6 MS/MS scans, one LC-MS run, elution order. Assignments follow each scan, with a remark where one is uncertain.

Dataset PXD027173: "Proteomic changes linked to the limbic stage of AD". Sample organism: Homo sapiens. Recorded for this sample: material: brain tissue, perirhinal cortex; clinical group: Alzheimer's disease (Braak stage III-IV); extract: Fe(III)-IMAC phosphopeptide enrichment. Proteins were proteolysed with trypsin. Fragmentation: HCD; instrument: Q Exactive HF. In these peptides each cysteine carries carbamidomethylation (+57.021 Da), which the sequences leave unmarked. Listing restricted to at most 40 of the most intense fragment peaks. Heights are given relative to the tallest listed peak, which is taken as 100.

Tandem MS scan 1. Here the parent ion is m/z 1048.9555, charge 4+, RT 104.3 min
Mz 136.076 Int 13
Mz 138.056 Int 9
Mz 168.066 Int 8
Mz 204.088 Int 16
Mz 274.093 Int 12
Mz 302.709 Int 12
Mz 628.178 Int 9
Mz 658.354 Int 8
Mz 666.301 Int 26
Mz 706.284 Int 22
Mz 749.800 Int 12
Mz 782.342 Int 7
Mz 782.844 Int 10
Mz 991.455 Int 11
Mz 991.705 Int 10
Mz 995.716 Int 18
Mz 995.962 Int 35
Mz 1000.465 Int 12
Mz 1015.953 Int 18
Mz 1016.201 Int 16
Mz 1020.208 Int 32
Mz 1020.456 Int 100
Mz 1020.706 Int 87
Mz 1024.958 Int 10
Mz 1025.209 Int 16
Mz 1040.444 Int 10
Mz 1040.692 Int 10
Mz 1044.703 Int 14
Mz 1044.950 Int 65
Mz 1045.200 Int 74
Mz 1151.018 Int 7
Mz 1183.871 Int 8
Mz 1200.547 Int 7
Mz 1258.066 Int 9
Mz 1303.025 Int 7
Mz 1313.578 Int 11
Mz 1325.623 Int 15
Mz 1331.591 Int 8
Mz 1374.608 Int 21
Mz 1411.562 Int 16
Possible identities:
1. QS(ph)PDHPTVGAGVLHITENGPTEVDYS(ph)PSDMQDSSLSHK	35%
2. QS(ph)PDHPTVGAGVLHITENGPTEVDYSPS(ph)DMQDSSLSHK	15%
Assigned peaks for the first candidate:
Mz 136.076 Int 13 "imm(Y)"
Mz 138.056 Int 9 "?"
Mz 168.066 Int 8 "?"
Mz 204.088 Int 16 "?"
Mz 274.093 Int 12 "?"
Mz 302.709 Int 12 "?"
Mz 628.178 Int 9 "b5-NH3"
Mz 658.354 Int 8 "y6"
Mz 666.301 Int 26 "y12²⁺"
Mz 706.284 Int 22 "?"
Mz 749.800 Int 12 "y13²⁺"
Mz 782.342 Int 7 "y14-H3PO4²⁺"
Mz 782.844 Int 10 "y14-H3PO4²⁺ 13C"
Mz 991.455 Int 11 "?"
Mz 991.705 Int 10 "?"
Mz 995.716 Int 18 "?"
Mz 995.962 Int 35 "b19²⁺"
Mz 1000.465 Int 12 "?"
Mz 1015.953 Int 18 "?"
Mz 1016.201 Int 16 "?"
Mz 1020.208 Int 32 "?"
Mz 1020.456 Int 100 "?"
Mz 1020.706 Int 87 "?"
Mz 1024.958 Int 10 "?"
Mz 1025.209 Int 16 "?"
Mz 1040.444 Int 10 "?"
Mz 1040.692 Int 10 "?"
Mz 1044.703 Int 14 "prec-NH3⁴⁺"
Mz 1044.950 Int 65 "prec-NH3⁴⁺ 13C"
Mz 1045.200 Int 74 "prec-NH3⁴⁺ 13C2"
Mz 1151.018 Int 7 "b22-NH3²⁺"
Mz 1183.871 Int 8 "?"
Mz 1200.547 Int 7 "b23-NH3²⁺"
Mz 1258.066 Int 9 "b24-NH3²⁺"
Mz 1303.025 Int 7 "?"
Mz 1313.578 Int 11 "y12-H2O"
Mz 1325.623 Int 15 "?"
Mz 1331.591 Int 8 "y12"
Mz 1374.608 Int 21 "?"
Mz 1411.562 Int 16 "?"

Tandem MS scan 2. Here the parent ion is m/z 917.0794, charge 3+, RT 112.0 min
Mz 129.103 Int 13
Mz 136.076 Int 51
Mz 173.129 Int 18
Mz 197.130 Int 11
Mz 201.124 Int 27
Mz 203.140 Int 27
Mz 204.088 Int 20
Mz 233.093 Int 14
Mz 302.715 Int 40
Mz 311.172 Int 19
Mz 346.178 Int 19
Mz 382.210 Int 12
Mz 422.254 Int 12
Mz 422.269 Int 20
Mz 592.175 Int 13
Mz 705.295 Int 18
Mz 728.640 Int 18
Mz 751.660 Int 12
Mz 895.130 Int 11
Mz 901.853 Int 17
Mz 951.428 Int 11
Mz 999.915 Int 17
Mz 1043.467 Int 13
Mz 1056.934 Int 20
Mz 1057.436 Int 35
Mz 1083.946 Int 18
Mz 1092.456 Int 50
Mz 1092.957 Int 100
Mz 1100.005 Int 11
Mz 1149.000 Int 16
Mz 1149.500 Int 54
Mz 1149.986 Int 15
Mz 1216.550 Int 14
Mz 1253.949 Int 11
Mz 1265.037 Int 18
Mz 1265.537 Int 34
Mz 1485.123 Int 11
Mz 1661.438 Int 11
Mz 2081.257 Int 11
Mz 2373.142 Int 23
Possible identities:
1. KDKEETEGNESSEATS(ph)PVNAIYSLA	65%
2. KDKEETEGNESSEAT(ph)SPVNAIYSLA	10%
3. KDKEETEGNESS(ph)EATSPVNAIYSLA	5%
4. KDKEETEGNES(ph)SEATSPVNAIYSLA	5%
Assigned peaks for the first candidate:
Mz 129.103 Int 13 "?"
Mz 136.076 Int 51 "imm(Y)"
Mz 173.129 Int 18 "?"
Mz 197.130 Int 11 "?"
Mz 201.124 Int 27 "?"
Mz 203.140 Int 27 "y2"
Mz 204.088 Int 20 "?"
Mz 233.093 Int 14 "?"
Mz 302.715 Int 40 "?"
Mz 311.172 Int 19 "internal-PVN"
Mz 346.178 Int 19 "?"
Mz 382.210 Int 12 "internal-PVNA"
Mz 422.254 Int 12 "?"
Mz 422.269 Int 20 "?"
Mz 592.175 Int 13 "?"
Mz 705.295 Int 18 "?"
Mz 728.640 Int 18 "?"
Mz 751.660 Int 12 "?"
Mz 895.130 Int 11 "?"
Mz 901.853 Int 17 "b16²⁺"
Mz 951.428 Int 11 "?"
Mz 999.915 Int 17 "b18²⁺"
Mz 1043.467 Int 13 "b20-H3PO4²⁺"
Mz 1056.934 Int 20 "b19²⁺"
Mz 1057.436 Int 35 "b19²⁺ 13C"
Mz 1083.946 Int 18 "b20-NH3²⁺"
Mz 1092.456 Int 50 "b20²⁺"
Mz 1092.957 Int 100 "b20²⁺ 13C"
Mz 1100.005 Int 11 "b21-H3PO4²⁺"
Mz 1149.000 Int 16 "b21²⁺"
Mz 1149.500 Int 54 "?"
Mz 1149.986 Int 15 "?"
Mz 1216.550 Int 14 "?"
Mz 1253.949 Int 11 "?"
Mz 1265.037 Int 18 "b23-H2O²⁺"
Mz 1265.537 Int 34 "b23-NH3²⁺"
Mz 1485.123 Int 11 "?"
Mz 1661.438 Int 11 "?"
Mz 2081.257 Int 11 "?"
Mz 2373.142 Int 23 "?"

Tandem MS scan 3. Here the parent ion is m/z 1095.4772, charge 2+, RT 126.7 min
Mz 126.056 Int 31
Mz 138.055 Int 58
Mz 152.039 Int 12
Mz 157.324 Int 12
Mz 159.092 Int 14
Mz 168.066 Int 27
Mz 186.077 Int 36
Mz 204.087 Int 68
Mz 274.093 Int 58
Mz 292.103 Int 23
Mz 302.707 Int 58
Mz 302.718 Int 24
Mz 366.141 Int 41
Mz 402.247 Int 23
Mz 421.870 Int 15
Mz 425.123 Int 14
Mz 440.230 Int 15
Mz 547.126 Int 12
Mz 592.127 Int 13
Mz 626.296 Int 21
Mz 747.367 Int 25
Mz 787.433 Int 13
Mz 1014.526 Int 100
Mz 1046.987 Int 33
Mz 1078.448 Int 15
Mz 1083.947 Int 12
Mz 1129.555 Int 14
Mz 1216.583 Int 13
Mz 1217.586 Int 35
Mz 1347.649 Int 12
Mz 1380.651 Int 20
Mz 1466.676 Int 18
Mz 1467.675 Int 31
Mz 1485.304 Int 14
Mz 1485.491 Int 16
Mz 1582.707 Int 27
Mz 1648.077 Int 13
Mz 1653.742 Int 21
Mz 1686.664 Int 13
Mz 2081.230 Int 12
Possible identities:
1. WAS(ph)LADSYSDPGLTEDGLGR	90%
Modifications: phosphorylation on S3
Mass error: +3.9 ppm
Explained intensity: 29%
Assigned peaks:
Mz 126.056 Int 31 "?"
Mz 138.055 Int 58 "?"
Mz 152.039 Int 12 "?"
Mz 157.324 Int 12 "?"
Mz 159.092 Int 14 "imm(W)"
Mz 168.066 Int 27 "?"
Mz 186.077 Int 36 "?"
Mz 204.087 Int 68 "?"
Mz 274.093 Int 58 "?"
Mz 292.103 Int 23 "?"
Mz 302.707 Int 58 "?"
Mz 302.718 Int 24 "?"
Mz 366.141 Int 41 "?"
Mz 402.247 Int 23 "y4"
Mz 421.870 Int 15 "?"
Mz 425.123 Int 14 "b3"
Mz 440.230 Int 15 "b4-H3PO4"
Mz 547.126 Int 12 "?"
Mz 592.127 Int 13 "?"
Mz 626.296 Int 21 "b6-H3PO4"
Mz 747.367 Int 25 "y7"
Mz 787.433 Int 13 "?"
Mz 1014.526 Int 100 "y10"
Mz 1046.987 Int 33 "?"
Mz 1078.448 Int 15 "b10-H3PO4"
Mz 1083.947 Int 12 "?"
Mz 1129.555 Int 14 "y11"
Mz 1216.583 Int 13 "y12"
Mz 1217.586 Int 35 "?"
Mz 1347.649 Int 12 "?"
Mz 1380.651 Int 20 "?"
Mz 1466.676 Int 18 "y14"
Mz 1467.675 Int 31 "y14 13C"
Mz 1485.304 Int 14 "?"
Mz 1485.491 Int 16 "?"
Mz 1582.707 Int 27 "?"
Mz 1648.077 Int 13 "?"
Mz 1653.742 Int 21 "?"
Mz 1686.664 Int 13 "?"
Mz 2081.230 Int 12 "?"

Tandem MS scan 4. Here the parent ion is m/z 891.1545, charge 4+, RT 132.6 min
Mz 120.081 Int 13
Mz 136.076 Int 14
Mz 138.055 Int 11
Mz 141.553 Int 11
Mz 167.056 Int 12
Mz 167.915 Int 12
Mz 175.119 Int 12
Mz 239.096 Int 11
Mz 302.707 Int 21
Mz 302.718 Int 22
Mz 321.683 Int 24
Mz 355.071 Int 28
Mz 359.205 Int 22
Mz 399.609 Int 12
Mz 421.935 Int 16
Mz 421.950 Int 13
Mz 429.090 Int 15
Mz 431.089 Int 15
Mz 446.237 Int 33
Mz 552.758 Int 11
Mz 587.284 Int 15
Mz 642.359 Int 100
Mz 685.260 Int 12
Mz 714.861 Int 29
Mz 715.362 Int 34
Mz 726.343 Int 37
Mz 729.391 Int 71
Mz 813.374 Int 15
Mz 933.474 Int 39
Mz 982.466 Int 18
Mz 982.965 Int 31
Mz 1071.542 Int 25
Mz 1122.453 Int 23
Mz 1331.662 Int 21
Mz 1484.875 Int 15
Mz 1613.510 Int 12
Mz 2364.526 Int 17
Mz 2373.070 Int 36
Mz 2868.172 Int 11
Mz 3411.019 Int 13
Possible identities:
1. SS(ph)PGLYTSPGQDSLQPTAVS(ph)PPYGGDISPVSPSR	60%
2. S(ph)SPGLYTSPGQDSLQPTAVS(ph)PPYGGDISPVSPSR	15%
3. SS(ph)PGLYTSPGQDSLQPT(ph)AVSPPYGGDISPVSPSR	5%
Assigned peaks for the first candidate:
Mz 120.081 Int 13 "?"
Mz 136.076 Int 14 "imm(Y)"
Mz 138.055 Int 11 "?"
Mz 141.553 Int 11 "?"
Mz 167.056 Int 12 "?"
Mz 167.915 Int 12 "?"
Mz 175.119 Int 12 "y1"
Mz 239.096 Int 11 "?"
Mz 302.707 Int 21 "?"
Mz 302.718 Int 22 "?"
Mz 321.683 Int 24 "y6²⁺"
Mz 355.071 Int 28 "?"
Mz 359.205 Int 22 "y3"
Mz 399.609 Int 12 "?"
Mz 421.935 Int 16 "?"
Mz 421.950 Int 13 "?"
Mz 429.090 Int 15 "?"
Mz 431.089 Int 15 "?"
Mz 446.237 Int 33 "y4"
Mz 552.758 Int 11 "?"
Mz 587.284 Int 15 "b6-H3PO4"
Mz 642.359 Int 100 "y6"
Mz 685.260 Int 12 "b6"
Mz 714.861 Int 29 "y14²⁺"
Mz 715.362 Int 34 "y14²⁺ 13C"
Mz 726.343 Int 37 "?"
Mz 729.391 Int 71 "y7"
Mz 813.374 Int 15 "?"
Mz 933.474 Int 39 "y19-H3PO4²⁺"
Mz 982.466 Int 18 "y19²⁺"
Mz 982.965 Int 31 "y19²⁺ 13C"
Mz 1071.542 Int 25 "y11"
Mz 1122.453 Int 23 "?"
Mz 1331.662 Int 21 "y13"
Mz 1484.875 Int 15 "?"
Mz 1613.510 Int 12 "?"
Mz 2364.526 Int 17 "?"
Mz 2373.070 Int 36 "?"
Mz 2868.172 Int 11 "?"
Mz 3411.019 Int 13 "?"

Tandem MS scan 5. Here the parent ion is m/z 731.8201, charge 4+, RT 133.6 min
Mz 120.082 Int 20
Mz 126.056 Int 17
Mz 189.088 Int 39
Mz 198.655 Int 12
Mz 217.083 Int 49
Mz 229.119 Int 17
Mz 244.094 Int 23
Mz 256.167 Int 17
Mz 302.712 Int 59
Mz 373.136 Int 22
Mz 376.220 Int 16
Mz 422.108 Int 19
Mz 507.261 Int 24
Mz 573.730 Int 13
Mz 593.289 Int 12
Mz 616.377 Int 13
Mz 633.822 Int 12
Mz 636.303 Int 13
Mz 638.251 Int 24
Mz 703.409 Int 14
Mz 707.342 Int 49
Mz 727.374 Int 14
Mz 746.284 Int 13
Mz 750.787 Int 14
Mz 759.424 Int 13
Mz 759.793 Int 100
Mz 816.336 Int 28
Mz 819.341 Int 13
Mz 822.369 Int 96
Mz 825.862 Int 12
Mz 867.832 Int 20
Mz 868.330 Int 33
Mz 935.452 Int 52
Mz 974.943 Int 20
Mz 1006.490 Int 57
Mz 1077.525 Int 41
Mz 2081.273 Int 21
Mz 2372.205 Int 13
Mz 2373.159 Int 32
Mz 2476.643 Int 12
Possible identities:
1. SEPSS(ph)PDHGSSTIEQDLAALDAEMTQK	55%
2. SEPS(ph)SPDHGSSTIEQDLAALDAEMTQK	10%
3. SEPSSPDHGSS(ph)TIEQDLAALDAEMTQK	10%
4. SEPSSPDHGS(ph)STIEQDLAALDAEMTQK	10%
Assigned peaks for the first candidate:
Mz 120.082 Int 20 "?"
Mz 126.056 Int 17 "?"
Mz 189.088 Int 39 "a2"
Mz 198.655 Int 12 "?"
Mz 217.083 Int 49 "b2"
Mz 229.119 Int 17 "internal-DL"
Mz 244.094 Int 23 "internal-QD"
Mz 256.167 Int 17 "internal-LAA"
Mz 302.712 Int 59 "?"
Mz 373.136 Int 22 "internal-EQD"
Mz 376.220 Int 16 "y3"
Mz 422.108 Int 19 "?"
Mz 507.261 Int 24 "y4"
Mz 573.730 Int 13 "?"
Mz 593.289 Int 12 "?"
Mz 616.377 Int 13 "?"
Mz 633.822 Int 12 "?"
Mz 636.303 Int 13 "y5"
Mz 638.251 Int 24 "?"
Mz 703.409 Int 14 "?"
Mz 707.342 Int 49 "y6"
Mz 727.374 Int 14 "?"
Mz 746.284 Int 13 "b14²⁺"
Mz 750.787 Int 14 "?"
Mz 759.424 Int 13 "?"
Mz 759.793 Int 100 "?"
Mz 816.336 Int 28 "?"
Mz 819.341 Int 13 "?"
Mz 822.369 Int 96 "y7"
Mz 825.862 Int 12 "?"
Mz 867.832 Int 20 "b16²⁺"
Mz 868.330 Int 33 "b16²⁺ 13C"
Mz 935.452 Int 52 "y8"
Mz 974.943 Int 20 "?"
Mz 1006.490 Int 57 "y9"
Mz 1077.525 Int 41 "y10"
Mz 2081.273 Int 21 "?"
Mz 2372.205 Int 13 "?"
Mz 2373.159 Int 32 "?"
Mz 2476.643 Int 12 "?"

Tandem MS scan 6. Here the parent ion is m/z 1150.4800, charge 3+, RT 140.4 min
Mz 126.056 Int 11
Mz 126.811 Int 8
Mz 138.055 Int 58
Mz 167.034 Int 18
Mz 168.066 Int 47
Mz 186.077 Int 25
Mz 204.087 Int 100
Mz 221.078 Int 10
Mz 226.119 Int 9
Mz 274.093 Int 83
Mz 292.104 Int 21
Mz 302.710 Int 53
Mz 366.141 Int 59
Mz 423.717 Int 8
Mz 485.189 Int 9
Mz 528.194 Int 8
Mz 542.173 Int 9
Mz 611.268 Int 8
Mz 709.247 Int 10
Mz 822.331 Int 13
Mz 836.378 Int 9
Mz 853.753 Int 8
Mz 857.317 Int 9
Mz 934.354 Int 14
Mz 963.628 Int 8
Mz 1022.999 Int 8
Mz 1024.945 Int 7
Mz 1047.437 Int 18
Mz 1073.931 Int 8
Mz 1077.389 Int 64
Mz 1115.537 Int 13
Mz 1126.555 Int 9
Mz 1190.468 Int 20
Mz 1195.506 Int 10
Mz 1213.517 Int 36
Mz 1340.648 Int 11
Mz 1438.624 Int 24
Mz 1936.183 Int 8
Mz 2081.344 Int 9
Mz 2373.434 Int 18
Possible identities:
1. APPT(ph)PPPSTDTAPQPDSS(ph)LEILPEEEDEGADS	10%
2. APPTPPPS(ph)TDTAPQPDSS(ph)LEILPEEEDEGADS	10%
3. APPT(ph)PPPSTDTAPQPDS(ph)SLEILPEEEDEGADS	10%
4. APPTPPPS(ph)TDTAPQPDS(ph)SLEILPEEEDEGADS	10%
Assigned peaks for the first candidate:
Mz 126.056 Int 11 "?"
Mz 126.811 Int 8 "?"
Mz 138.055 Int 58 "?"
Mz 167.034 Int 18 "?"
Mz 168.066 Int 47 "?"
Mz 186.077 Int 25 "?"
Mz 204.087 Int 100 "?"
Mz 221.078 Int 10 "y2"
Mz 226.119 Int 9 "?"
Mz 274.093 Int 83 "?"
Mz 292.104 Int 21 "?"
Mz 302.710 Int 53 "?"
Mz 366.141 Int 59 "?"
Mz 423.717 Int 8 "?"
Mz 485.189 Int 9 "internal-PEEE"
Mz 528.194 Int 8 "?"
Mz 542.173 Int 9 "?"
Mz 611.268 Int 8 "?"
Mz 709.247 Int 10 "internal-PDSS(ph)LE"
Mz 822.331 Int 13 "?"
Mz 836.378 Int 9 "?"
Mz 853.753 Int 8 "?"
Mz 857.317 Int 9 "?"
Mz 934.354 Int 14 "?"
Mz 963.628 Int 8 "?"
Mz 1022.999 Int 8 "?"
Mz 1024.945 Int 7 "?"
Mz 1047.437 Int 18 "?"
Mz 1073.931 Int 8 "?"
Mz 1077.389 Int 64 "y10"
Mz 1115.537 Int 13 "b12-H3PO4"
Mz 1126.555 Int 9 "?"
Mz 1190.468 Int 20 "y11"
Mz 1195.506 Int 10 "b12-H2O"
Mz 1213.517 Int 36 "b12"
Mz 1340.648 Int 11 "b14-H3PO4"
Mz 1438.624 Int 24 "b14"
Mz 1936.183 Int 8 "?"
Mz 2081.344 Int 9 "?"
Mz 2373.434 Int 18 "?"